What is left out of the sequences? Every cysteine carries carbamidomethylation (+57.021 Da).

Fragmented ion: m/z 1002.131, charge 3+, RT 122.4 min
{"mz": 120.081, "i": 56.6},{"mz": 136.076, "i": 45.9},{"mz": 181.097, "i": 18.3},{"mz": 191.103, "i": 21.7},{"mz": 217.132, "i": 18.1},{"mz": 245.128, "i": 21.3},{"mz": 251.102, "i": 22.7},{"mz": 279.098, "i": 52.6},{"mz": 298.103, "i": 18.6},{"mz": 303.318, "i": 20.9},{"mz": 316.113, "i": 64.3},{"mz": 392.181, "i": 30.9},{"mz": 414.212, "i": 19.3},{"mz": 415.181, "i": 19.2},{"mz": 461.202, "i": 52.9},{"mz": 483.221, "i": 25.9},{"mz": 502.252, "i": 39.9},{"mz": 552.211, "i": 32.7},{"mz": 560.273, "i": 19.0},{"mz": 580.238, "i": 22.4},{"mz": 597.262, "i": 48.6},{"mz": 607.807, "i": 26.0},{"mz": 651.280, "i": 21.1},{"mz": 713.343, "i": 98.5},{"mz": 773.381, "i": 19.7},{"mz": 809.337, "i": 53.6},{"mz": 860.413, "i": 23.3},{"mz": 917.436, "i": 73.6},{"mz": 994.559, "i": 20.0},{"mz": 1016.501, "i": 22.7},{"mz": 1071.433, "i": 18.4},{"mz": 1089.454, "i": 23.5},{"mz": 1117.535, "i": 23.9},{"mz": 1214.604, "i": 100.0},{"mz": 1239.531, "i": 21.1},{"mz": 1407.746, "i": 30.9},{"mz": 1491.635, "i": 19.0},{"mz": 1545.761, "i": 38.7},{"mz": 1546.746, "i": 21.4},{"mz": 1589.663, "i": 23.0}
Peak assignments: 502.25 y4, 713.34 y6, 860.41 y7, 917.44 y8, 1016.50 y9, 1214.60 y11, 607.81 y11++, 1545.76 y14, 773.38 y14++, 279.10 b2, 392.18 b3, 552.21 b4, 651.28 b5, 251.10 a2, 217.13 internal FP-CO, 245.13 internal FP, 483.22 internal PEQQ, 597.26 internal PEQQN, 120.08 imm(F), 136.08 imm(Y)
ID: DYLCVPEQQNPDPSFPTVGFPNPEEK (prob. 90%)
Modified residues: only the fixed ones; Intensity explained: 61%; Observed mass: 3003.371 Da

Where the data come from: The peptides result from digestion with trypsin. Fragmentation was done with HCD.